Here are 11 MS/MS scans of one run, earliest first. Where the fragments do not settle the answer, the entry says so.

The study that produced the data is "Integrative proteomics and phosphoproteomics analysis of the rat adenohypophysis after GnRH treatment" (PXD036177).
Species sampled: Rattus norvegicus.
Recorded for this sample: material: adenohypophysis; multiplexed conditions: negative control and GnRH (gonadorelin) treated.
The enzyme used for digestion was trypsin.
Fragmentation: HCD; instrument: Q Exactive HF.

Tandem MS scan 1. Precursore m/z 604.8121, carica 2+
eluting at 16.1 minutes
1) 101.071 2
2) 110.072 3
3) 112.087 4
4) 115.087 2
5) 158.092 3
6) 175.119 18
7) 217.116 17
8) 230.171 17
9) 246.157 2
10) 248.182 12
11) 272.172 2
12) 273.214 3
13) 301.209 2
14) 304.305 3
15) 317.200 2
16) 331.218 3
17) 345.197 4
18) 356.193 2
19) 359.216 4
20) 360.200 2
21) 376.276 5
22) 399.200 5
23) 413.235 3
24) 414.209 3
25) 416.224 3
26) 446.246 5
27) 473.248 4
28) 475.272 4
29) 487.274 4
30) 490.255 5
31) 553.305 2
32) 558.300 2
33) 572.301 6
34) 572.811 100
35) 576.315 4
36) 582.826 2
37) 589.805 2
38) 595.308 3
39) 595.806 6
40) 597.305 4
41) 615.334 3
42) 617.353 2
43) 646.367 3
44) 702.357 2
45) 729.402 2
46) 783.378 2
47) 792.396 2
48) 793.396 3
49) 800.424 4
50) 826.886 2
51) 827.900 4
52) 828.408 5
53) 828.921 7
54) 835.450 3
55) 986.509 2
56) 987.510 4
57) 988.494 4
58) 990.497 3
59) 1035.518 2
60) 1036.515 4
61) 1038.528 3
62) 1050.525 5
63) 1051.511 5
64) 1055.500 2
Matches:
#1 [TMT6plex]-DSLTM[Oxidation]PGSR	fairly high
Calculated mass: 1207.6070 Da
Source protein: Serine/threonine-protein kinase MARK2 (Mark2, A0A8I5Y7M0)
Fragment matches:
y1 175.119
y4 416.224
b1 345.197
b4 646.367
b5 793.396
y1-NH3 158.092
y4-NH3 399.200
y8-CH4SO 800.424
b5-CH4SO 729.402
a1 317.200
precursor-CH4SO^2 572.811
precursor-H2O^2 595.806
immonium R-NH3 112.087
intact tag 230.171

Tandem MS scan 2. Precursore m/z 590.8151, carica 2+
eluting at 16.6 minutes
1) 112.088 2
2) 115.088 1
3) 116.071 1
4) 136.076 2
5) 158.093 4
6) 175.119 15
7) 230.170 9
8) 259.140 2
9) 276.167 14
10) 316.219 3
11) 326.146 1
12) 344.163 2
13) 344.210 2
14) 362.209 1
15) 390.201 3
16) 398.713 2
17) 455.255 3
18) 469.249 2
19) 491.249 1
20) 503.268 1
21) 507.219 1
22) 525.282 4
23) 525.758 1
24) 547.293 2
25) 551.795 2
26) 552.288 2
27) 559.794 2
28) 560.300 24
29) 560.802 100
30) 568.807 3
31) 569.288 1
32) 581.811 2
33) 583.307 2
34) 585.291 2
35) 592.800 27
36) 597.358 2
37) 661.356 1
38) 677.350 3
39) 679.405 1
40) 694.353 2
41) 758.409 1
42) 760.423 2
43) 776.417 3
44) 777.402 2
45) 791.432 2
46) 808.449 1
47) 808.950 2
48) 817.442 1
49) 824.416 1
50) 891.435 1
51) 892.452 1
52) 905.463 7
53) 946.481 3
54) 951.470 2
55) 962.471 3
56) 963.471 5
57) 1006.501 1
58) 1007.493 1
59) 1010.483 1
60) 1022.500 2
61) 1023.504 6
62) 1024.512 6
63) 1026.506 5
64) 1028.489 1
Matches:
#1 [TMT6plex]-C[Carbamidomethyl]TVSVETR	high
Calculated mass: 1179.6121 Da
Source protein: Unconventional myosin-Id (Myo1d, Q63357)
Fragment matches:
y1 175.119
y2 276.167
y7 791.432
b1 390.201
b2 491.249
b4 677.350
b5 776.417
b6 905.463
b7 1006.501
y1-NH3 158.093
y2-NH3 259.140
b5-H2O 758.409
a1 362.209
precursor-H2O^2 581.811
immonium R-NH3 112.088
intact tag 230.170

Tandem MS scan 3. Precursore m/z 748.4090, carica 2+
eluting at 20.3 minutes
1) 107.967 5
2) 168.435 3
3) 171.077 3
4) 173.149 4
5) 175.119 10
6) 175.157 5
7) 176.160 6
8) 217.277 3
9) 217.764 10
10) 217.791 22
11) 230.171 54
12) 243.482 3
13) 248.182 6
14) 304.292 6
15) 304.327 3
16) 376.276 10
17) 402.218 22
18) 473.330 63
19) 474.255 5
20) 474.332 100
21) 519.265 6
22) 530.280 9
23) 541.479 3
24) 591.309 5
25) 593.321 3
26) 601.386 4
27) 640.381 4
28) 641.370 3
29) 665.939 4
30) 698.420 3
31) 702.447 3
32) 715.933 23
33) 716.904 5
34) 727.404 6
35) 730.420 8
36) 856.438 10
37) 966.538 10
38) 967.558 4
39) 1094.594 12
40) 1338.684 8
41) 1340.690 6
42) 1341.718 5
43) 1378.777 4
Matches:
#1 [TMT6plex]-GDQPAASPGPTLR	fairly high
Calculated mass: 1494.7993 Da
Fragment matches:
y1 175.119
y6 640.381
y7 727.404
y10 966.538
y11 1094.594
b2 402.218
b3 530.280
b7 856.438
intact tag 230.171

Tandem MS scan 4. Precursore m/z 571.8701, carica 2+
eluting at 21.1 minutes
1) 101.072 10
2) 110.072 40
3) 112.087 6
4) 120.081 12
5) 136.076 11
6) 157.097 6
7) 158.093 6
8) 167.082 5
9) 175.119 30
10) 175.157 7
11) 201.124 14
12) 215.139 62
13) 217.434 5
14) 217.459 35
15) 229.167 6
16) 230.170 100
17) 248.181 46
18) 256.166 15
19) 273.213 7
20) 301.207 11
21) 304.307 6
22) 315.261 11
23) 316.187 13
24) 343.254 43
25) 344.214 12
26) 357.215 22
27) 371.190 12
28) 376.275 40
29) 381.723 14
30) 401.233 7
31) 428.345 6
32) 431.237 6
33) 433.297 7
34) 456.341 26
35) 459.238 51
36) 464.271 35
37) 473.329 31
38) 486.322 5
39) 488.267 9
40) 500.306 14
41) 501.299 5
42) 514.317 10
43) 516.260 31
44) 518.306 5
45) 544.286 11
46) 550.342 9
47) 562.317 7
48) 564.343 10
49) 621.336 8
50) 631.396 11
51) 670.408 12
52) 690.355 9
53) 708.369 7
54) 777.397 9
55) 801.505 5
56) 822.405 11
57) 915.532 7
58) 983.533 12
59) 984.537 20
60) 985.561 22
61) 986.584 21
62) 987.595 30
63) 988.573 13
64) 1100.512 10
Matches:
#1 [TMT6plex]-AAGAAVPK[TMT6plex]	low
#2 [TMT6plex]-AAQLGPK[TMT6plex]	very low
Another sequence also explains some of the peaks.
Fragment matches (top candidate):
y1 376.275
y2 473.329
b1 301.207
b4 500.306
b6 670.408
a1 273.213
intact tag 230.170

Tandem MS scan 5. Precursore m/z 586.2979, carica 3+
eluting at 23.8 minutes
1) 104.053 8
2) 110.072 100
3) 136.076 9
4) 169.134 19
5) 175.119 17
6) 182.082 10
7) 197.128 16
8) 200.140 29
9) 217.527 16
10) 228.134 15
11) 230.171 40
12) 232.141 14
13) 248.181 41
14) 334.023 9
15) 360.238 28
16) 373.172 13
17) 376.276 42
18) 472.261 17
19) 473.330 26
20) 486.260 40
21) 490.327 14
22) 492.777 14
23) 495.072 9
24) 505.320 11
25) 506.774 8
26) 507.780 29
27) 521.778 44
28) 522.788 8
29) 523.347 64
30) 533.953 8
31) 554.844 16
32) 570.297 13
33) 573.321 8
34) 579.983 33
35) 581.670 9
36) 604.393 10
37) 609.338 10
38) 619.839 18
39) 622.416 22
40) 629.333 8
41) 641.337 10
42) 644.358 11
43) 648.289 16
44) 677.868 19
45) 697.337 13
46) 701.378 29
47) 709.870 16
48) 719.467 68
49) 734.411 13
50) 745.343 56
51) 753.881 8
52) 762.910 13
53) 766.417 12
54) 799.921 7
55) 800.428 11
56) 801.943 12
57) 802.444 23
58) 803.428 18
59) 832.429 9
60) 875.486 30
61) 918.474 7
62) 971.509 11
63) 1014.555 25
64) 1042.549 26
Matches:
#1 [TMT6plex]-IFPSGSGHPGAAGGC[Carbamidomethyl]R	fairly high
Calculated mass: 1755.8678 Da
Source protein: RNA binding motif, single stranded interacting protein 1 (Rbms1, A0A8L2Q545)
Fragment matches:
y1 175.119
y7 648.289
y8 745.343
y8^2 373.172
b2 490.327
b7 875.486
b8^2 506.774
immonium H 110.072
intact tag 230.171

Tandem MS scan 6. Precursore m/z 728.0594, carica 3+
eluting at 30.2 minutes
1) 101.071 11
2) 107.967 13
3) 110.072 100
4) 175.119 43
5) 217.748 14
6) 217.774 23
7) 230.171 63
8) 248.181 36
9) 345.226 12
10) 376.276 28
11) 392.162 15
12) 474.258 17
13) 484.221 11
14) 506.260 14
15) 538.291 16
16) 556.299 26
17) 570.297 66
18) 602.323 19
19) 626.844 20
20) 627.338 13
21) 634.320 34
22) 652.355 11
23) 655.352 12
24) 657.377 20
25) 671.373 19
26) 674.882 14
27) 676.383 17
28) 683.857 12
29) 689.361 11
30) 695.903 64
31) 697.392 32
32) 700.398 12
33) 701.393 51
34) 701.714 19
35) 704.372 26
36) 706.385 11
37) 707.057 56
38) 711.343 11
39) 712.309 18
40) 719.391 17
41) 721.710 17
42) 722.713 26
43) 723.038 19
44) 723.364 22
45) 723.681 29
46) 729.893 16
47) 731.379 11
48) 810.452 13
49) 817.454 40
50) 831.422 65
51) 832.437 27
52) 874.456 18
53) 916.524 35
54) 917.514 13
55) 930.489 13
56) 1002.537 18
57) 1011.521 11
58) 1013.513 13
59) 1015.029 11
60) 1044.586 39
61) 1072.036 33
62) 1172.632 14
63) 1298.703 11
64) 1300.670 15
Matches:
#1 [TMT6plex]-DSGIELTGHLVPHHDGLR	fairly high
Calculated mass: 2181.1494 Da
Source protein: Cadherin EGF LAG seven-pass G-type receptor 2 (Celsr2, A6HV01)
Fragment matches:
y1 175.119
y3 345.226
y7 831.422
y8 930.489
b4 602.323
b5 731.379
b8 1002.537
b9^2 570.297
b10^2 626.844
b11^2 676.383
immonium H 110.072
intact tag 230.171

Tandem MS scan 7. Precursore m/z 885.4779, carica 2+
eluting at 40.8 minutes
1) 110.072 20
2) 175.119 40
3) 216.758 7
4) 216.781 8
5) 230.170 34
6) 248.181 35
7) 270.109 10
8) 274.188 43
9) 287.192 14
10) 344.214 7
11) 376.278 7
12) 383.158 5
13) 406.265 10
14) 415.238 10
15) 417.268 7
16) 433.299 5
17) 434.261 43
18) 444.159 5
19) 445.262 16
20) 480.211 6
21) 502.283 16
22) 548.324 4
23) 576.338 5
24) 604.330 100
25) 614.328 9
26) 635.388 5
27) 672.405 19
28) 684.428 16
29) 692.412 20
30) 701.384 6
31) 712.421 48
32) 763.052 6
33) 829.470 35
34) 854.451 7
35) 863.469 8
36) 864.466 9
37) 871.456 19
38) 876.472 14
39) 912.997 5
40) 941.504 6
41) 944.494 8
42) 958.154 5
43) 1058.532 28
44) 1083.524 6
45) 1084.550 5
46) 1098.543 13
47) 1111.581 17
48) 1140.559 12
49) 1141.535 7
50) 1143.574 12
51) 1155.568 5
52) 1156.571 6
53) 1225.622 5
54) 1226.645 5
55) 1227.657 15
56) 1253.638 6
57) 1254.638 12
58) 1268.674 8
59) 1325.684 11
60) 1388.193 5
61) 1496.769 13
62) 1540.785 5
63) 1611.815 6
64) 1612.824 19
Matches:
#1 [TMT6plex]-GGTGPLPC[Carbamidomethyl]EGVLEVR	high
Calculated mass: 1768.9345 Da
Source protein: RalA-binding protein 1 (Ralbp1, Q62796)
Fragment matches:
y1 175.119
y2 274.188
y6 672.405
y9 1058.532
y11 1268.674
y12 1325.684
b1 287.192
b2 344.214
b3 445.262
b4 502.283
b6 712.421
b9 1098.543
b10 1155.568
b11 1254.638
b13 1496.769
a3 417.268
a6 684.428
a11 1226.645
precursor-H2O^2 876.472
int PC[Carbamidomethyl]EG 444.159
intact tag 230.170
b10 M+1 1156.571

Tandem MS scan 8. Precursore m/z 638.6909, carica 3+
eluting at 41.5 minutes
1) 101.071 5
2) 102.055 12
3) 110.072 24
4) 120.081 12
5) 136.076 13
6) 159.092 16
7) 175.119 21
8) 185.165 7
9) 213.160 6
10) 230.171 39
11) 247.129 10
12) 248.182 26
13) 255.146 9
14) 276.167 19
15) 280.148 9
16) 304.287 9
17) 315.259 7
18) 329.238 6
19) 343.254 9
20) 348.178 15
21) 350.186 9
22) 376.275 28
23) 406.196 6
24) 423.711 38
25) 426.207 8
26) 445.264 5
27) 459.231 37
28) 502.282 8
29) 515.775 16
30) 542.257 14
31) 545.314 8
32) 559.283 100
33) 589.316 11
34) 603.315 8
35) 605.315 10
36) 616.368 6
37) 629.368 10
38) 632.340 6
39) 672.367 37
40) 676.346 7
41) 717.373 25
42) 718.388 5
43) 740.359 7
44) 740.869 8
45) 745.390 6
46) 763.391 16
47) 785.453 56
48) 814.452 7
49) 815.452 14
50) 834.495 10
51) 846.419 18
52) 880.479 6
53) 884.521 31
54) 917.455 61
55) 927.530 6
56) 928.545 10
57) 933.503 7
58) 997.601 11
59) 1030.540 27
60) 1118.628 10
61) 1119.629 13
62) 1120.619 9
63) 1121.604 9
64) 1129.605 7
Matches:
#1 [TMT6plex]-QSGSQEALVLLPGETR	high
Calculated mass: 1913.0421 Da
Source protein: Vacuolar protein sorting 13 homolog C (Vps13c, A0A8I5ZMR7)
Fragment matches:
y1 175.119
y2 276.167
y5 559.283
y5^2 280.148
y6 672.367
y7 785.453
y8 884.521
y9 997.601
b2 445.264
b3 502.282
b4 589.316
b5 717.373
b6 846.419
b7 917.455
b8 1030.540
b9 1129.605
y5-NH3 542.257
int LV-CO 185.165
int LV 213.160
immonium Q 101.071
immonium E 102.055
intact tag 230.171

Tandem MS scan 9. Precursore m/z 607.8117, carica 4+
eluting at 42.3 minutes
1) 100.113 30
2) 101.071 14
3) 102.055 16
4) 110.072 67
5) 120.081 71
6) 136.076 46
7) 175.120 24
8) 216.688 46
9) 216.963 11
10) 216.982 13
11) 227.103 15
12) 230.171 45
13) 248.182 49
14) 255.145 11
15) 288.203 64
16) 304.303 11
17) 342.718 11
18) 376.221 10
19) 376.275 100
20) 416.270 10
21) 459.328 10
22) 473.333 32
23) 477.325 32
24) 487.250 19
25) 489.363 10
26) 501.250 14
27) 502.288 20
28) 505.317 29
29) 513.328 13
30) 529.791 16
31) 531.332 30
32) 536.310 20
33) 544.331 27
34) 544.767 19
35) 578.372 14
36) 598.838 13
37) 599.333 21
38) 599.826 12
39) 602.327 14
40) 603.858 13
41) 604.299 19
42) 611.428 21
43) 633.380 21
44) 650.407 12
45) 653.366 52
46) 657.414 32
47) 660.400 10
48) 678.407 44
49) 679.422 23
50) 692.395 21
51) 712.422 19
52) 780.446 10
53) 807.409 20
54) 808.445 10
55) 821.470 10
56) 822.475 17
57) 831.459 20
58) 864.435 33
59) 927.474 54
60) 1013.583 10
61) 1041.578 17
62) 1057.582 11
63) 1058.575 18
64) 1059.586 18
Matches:
#1 [TMT6plex]-ITSFPESESYSYETTTK[TMT6plex]	fairly high
Calculated mass: 2427.2099 Da
Source protein: Microtubule-associated protein 1B (Map1b, P15205)
Fragment matches:
y1 376.275
y2 477.325
y3 578.372
y4 679.422
y7 1058.575
y7^2 529.791
b3 531.332
b4 678.407
b3-H2O 513.328
b4-H2O 660.400
a4 650.407
immonium E 102.055
immonium F 120.081
immonium Y 136.076
intact tag 230.171
y7 M+1 1059.586

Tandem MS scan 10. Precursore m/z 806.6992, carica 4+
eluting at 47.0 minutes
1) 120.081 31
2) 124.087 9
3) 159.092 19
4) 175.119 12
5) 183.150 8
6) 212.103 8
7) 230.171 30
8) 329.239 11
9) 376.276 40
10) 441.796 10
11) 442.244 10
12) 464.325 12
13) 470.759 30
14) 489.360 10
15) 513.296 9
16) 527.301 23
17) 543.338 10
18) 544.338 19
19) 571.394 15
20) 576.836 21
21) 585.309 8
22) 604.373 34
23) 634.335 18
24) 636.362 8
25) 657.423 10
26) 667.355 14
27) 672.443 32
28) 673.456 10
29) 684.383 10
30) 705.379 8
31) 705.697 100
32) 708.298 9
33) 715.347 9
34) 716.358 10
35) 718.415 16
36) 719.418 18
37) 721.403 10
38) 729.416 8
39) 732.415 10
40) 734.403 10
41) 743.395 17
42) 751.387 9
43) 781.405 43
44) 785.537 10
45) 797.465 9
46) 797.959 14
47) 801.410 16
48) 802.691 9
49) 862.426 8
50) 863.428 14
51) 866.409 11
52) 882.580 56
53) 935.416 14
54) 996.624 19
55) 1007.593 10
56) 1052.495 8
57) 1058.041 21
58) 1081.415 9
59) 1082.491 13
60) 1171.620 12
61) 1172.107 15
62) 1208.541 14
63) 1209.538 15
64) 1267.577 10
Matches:
#1 [TMT6plex]-GMRPNK[TMT6plex]EEHESFVDINPLTGIILR	fairly high
Calculated mass: 3222.7589 Da
Source protein: Lysosome membrane protein 2 (Scarb2, P27615)
Fragment matches:
y1 175.119
y5 571.394
y6 672.443
y8 882.580
y8^2 441.796
y9 996.624
b11^3 585.309
b12^3 634.335
b13^3 667.355
b14^2 1058.041
b14^3 705.697
b15^3 743.395
b16^3 781.405
immonium F 120.081
intact tag 230.171
Probably co-isolated: [TMT6plex]-YPIEHGIITNWDDMEK[TMT6plex] (3+), giving y1 376.276, y3 636.362, b4 732.415, y4 751.387, y6 1052.495

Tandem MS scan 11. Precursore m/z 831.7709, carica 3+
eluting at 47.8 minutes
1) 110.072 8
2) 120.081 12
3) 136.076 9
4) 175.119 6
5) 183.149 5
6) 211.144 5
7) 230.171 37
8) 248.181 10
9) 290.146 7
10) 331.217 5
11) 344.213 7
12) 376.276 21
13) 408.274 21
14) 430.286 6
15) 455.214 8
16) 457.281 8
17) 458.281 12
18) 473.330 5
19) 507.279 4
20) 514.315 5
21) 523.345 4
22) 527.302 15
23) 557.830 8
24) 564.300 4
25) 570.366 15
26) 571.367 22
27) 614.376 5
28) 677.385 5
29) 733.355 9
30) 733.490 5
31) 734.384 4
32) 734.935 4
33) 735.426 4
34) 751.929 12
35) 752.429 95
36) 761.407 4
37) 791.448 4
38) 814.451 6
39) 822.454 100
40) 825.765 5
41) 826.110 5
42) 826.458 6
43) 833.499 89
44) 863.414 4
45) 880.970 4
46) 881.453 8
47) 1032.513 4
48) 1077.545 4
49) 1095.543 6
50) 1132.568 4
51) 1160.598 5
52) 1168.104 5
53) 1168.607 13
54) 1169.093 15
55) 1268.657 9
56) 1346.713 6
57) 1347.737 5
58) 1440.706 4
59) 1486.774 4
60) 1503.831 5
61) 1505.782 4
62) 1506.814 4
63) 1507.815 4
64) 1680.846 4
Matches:
#1 [TMT6plex]-TVMGDFAQFVDK[TMT6plex]C[Carbamidomethyl]C[Carbamidomethyl]K[TMT6plex]	fairly high
Calculated mass: 2492.2834 Da
Source protein: Albumin (Alb, P02770)
Fragment matches:
y1 376.276
y4^2 527.302
y10^2 880.970
y13^2 1032.513
b1 331.217
b2 430.286
b11 1440.706
precursor-H2O^3 825.765
immonium F 120.081
intact tag 230.171